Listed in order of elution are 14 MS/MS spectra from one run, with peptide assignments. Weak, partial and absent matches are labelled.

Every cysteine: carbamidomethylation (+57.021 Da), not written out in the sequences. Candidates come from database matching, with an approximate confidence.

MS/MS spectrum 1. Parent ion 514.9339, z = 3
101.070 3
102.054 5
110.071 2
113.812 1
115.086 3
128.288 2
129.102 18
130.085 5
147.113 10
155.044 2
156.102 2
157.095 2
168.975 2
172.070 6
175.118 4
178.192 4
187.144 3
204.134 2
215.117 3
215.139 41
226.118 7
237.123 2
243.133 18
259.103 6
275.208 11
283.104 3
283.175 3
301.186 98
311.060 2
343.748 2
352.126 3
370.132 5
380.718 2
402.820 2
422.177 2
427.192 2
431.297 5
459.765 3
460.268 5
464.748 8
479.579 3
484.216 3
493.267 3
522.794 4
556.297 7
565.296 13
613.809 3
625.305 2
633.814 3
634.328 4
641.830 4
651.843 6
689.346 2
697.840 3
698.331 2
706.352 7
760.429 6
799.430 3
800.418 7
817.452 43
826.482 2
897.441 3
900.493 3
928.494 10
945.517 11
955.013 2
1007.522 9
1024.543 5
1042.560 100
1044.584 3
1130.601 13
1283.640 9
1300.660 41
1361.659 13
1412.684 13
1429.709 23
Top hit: unidentified

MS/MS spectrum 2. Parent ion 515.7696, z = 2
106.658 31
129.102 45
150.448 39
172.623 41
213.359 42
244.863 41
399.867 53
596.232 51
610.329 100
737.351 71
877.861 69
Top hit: KEYYSKGR (confidence 55%)
Interpreted peaks:
610.329: y5

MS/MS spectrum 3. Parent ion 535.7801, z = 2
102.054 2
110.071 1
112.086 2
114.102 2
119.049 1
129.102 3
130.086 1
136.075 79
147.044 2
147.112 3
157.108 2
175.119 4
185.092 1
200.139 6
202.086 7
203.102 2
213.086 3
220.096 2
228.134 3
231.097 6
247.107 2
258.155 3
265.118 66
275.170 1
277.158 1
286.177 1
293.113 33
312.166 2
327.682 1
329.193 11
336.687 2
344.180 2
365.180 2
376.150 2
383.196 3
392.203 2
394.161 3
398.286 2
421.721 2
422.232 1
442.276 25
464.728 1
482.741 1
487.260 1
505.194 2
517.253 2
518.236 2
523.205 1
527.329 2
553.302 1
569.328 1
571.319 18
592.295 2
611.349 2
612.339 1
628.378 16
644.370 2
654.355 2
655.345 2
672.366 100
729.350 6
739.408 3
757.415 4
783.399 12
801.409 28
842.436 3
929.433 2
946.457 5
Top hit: unidentified

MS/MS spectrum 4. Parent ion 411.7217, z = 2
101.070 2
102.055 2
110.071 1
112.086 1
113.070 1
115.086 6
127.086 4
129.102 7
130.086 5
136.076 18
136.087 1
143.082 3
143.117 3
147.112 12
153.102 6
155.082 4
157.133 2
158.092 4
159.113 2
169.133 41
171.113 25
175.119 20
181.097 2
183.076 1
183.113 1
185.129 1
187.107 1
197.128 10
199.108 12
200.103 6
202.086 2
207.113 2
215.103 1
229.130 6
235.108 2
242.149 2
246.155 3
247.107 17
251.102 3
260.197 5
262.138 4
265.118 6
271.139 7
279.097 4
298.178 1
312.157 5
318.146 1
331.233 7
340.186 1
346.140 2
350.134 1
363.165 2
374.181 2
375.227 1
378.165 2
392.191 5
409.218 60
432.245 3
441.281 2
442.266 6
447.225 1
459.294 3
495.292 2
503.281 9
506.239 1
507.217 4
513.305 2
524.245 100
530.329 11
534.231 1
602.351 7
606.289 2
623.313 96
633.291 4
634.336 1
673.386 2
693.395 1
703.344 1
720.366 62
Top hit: EYAQALK (confidence 90%)
Precursor error: +0.6 ppm
Bond coverage: 6 of 6
Residues the ladder does not order: none
Interpreted peaks:
101.070: Imm-Q
102.055: a1
129.102: y1-H2O
130.086: y1-NH3
136.076: Imm-Y
147.112: y1
260.197: y2
265.118: a2
331.233: y3
346.140: b3-H2O
441.281: y4-H2O
442.266: y4-NH3
459.294: y4
513.305: y5-NH3
530.329: y5
693.395: y6

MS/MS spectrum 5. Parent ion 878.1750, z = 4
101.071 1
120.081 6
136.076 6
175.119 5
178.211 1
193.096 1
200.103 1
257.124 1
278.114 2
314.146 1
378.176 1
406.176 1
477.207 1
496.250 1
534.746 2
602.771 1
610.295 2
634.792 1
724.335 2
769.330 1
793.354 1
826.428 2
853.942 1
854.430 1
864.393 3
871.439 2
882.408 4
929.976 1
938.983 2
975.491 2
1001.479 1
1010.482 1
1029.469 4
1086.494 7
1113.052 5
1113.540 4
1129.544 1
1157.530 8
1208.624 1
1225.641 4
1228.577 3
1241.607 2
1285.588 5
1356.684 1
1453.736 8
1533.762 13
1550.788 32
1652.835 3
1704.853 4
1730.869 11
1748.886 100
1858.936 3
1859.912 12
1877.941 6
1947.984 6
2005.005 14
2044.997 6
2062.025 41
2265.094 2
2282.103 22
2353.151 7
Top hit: LSSAHNGGSAFGAAGYGGAQPTPPMPTRPVSFHER (confidence 99%)
Precursor error: +0.4 ppm
Bond coverage: 21 of 34
Residues the ladder does not order: L1-H5, S9-A10, P26-R28, P29-E34
Interpreted peaks:
101.071: Imm-Q
120.081: Imm-F
136.076: Imm-Y
175.119: y1
200.103: int(AQ)
257.124: int(GAQ)
278.114: int(GYG)
314.146: int(GGAQ)
496.250: b5
534.746: b12-H2O^2
610.295: b6
634.792: b15-NH3^2
724.335: b8
793.354: b9-H2O
826.428: y14^2
864.393: b10-H2O
871.439: y7
882.408: b10
929.976: y16-H2O^2
938.983: y16^2
1001.479: a11
1029.469: b11
1086.494: b12
1113.052: y20^2
1129.544: a13
1157.530: b13
1208.624: y10-NH3
1225.641: y10
1228.577: b14
1285.588: b15
1356.684: y11
1453.736: y12
1533.762: y13-NH3
1550.788: y13
1730.869: y15-H2O
1748.886: y15
1858.936: y16-H2O
1859.912: y16-NH3
1947.984: y17
2005.005: y18
2044.997: y19-NH3
2062.025: y19
2265.094: y21-NH3
2282.103: y21
2353.151: y22

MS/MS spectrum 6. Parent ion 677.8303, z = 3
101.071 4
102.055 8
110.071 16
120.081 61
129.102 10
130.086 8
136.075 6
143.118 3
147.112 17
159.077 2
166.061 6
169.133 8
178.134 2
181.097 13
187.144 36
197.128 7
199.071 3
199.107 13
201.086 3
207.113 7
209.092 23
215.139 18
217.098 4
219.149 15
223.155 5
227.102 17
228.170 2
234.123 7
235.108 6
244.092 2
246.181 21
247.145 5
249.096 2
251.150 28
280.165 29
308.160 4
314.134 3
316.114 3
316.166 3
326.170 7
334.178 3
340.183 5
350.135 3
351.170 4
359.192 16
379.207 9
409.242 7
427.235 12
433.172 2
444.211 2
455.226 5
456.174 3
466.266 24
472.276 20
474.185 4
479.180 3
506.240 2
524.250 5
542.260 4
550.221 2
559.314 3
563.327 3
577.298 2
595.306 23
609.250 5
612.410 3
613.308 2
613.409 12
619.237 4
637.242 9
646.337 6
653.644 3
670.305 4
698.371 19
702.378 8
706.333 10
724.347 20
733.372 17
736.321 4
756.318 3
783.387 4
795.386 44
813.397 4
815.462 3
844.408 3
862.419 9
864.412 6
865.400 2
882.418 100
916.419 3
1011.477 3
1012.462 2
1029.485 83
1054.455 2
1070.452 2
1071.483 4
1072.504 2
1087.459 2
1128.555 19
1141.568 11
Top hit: none found
Seems to contain ions of: EPVFSAEEGYVK (2+), giving y1 147.112, b2 227.102, y2 246.181, b3 326.170, y3 409.242, y4 466.266, y5 595.306, y6 724.347, y7 795.386, y8 882.418, y9 1029.485, y10 1128.555

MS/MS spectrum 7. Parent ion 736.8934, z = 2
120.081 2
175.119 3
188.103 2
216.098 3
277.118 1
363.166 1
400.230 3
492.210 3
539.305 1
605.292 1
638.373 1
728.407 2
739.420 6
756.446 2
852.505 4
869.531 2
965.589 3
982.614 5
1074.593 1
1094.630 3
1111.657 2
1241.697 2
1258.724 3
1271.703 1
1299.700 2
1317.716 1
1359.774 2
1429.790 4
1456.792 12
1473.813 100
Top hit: not identified

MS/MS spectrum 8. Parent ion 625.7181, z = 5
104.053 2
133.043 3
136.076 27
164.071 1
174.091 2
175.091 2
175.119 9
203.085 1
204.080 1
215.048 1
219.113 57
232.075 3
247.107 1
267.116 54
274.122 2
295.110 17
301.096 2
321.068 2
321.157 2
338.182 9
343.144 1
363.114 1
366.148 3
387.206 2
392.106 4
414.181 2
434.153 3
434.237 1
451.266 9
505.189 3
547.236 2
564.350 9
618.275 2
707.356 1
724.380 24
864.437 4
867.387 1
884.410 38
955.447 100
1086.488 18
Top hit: not identified

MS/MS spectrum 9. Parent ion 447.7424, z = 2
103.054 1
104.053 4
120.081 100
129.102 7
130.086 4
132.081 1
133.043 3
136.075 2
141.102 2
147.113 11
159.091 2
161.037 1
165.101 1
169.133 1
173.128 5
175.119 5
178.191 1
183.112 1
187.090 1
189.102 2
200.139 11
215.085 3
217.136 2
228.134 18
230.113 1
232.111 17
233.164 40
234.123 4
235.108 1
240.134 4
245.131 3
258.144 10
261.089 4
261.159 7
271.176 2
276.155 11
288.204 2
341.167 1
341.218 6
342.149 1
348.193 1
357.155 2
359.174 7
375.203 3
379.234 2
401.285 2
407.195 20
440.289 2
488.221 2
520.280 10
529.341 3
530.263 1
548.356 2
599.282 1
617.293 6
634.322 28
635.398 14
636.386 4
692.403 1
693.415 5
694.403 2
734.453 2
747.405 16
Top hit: FLNLMEK (confidence 95%)
Precursor error: +2.4 ppm
Bond coverage: 6 of 6
Residues the ladder does not order: none
Interpreted peaks:
104.053: Imm-M
120.081: Imm-F
129.102: y1-H2O
130.086: y1-NH3
147.113: y1
200.139: int(LN-CO)
217.136: int(LM-CO)
228.134: int(LN)
233.164: a2
245.131: int(LM)
258.144: y2-H2O
261.089: int(ME)
261.159: b2
276.155: y2
341.218: int(LNL)
359.174: int(NLM)
375.203: b3
407.195: y3
520.280: y4
617.293: y5-NH3
634.322: y5
747.405: y6

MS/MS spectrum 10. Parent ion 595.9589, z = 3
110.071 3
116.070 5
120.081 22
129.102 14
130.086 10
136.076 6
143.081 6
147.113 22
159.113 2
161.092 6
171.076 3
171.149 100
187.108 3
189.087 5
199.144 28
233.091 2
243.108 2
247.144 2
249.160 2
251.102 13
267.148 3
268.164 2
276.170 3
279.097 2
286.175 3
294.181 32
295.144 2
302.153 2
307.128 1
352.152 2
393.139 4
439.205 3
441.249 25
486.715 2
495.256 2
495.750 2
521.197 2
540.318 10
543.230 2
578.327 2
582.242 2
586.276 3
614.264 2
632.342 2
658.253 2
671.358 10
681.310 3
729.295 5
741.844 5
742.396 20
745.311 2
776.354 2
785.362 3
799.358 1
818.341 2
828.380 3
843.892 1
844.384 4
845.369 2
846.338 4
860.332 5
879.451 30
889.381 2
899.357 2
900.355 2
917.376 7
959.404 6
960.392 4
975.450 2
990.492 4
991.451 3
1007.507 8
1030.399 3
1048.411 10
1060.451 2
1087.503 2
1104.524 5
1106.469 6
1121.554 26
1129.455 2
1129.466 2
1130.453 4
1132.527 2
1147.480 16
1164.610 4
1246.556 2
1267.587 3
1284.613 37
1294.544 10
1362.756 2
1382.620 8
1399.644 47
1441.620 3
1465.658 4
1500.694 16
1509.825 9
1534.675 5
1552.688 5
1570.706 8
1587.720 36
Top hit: unknown

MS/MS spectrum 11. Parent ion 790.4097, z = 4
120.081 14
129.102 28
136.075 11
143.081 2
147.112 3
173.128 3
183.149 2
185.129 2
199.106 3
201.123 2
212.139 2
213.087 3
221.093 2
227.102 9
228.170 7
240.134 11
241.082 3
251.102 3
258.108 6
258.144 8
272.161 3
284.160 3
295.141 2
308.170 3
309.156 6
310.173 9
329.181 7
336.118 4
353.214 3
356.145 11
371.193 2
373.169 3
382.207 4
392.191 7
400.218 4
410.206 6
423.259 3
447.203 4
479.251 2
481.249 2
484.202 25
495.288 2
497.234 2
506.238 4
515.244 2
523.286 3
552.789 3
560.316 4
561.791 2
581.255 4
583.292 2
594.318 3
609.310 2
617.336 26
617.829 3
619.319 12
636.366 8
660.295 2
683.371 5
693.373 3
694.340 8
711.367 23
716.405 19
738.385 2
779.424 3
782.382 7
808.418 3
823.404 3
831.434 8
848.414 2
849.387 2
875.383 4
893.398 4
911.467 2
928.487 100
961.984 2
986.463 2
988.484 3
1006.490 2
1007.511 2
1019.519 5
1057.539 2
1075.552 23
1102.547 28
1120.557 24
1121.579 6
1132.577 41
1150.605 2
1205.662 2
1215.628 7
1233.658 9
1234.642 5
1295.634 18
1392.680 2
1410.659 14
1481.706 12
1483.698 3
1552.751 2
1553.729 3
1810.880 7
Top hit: unassigned

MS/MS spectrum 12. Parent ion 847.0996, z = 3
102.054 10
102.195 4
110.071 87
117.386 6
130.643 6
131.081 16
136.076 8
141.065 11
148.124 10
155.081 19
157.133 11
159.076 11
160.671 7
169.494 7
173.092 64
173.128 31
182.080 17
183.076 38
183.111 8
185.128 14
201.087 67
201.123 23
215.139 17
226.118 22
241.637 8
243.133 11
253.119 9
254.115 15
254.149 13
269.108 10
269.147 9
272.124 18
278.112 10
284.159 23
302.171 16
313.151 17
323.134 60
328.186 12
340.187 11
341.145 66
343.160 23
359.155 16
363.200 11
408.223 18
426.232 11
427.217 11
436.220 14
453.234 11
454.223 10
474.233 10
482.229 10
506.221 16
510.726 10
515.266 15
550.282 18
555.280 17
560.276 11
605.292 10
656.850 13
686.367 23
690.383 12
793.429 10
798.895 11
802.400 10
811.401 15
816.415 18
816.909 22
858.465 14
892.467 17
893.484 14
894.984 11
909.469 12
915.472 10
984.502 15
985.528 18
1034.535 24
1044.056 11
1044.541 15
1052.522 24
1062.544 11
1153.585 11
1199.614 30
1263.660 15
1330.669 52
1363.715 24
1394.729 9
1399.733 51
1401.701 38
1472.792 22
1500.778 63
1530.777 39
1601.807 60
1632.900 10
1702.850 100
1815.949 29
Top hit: none found

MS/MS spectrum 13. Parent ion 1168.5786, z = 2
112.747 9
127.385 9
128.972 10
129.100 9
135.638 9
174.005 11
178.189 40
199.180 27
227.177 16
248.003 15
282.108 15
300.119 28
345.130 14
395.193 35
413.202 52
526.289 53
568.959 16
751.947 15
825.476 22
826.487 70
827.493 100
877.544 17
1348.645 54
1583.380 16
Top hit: no peptide assigned

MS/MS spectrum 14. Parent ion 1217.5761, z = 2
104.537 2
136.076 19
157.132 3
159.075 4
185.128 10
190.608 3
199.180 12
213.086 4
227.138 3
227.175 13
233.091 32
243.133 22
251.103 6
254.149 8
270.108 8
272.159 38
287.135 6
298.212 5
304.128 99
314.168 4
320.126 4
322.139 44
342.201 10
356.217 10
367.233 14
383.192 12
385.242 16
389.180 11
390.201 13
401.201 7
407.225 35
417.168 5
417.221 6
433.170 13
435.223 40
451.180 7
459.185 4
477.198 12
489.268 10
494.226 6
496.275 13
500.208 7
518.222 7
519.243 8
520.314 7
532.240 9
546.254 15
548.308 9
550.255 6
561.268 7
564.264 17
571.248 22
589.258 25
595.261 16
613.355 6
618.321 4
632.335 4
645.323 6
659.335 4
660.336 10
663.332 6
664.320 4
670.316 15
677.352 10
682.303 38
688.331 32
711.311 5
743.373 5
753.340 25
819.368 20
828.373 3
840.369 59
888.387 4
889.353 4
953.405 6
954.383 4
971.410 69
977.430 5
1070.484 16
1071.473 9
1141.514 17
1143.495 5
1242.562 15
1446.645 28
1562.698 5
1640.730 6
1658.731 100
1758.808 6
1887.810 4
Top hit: no confident match

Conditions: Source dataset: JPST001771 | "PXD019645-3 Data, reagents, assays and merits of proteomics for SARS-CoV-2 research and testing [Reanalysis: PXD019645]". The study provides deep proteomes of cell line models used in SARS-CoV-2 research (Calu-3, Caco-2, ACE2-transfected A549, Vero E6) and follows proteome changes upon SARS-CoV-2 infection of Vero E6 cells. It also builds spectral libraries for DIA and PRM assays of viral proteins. Sample conditions: material: cells. Proteins were proteolysed with trypsin. MS instrument: Orbitrap Fusion Lumos.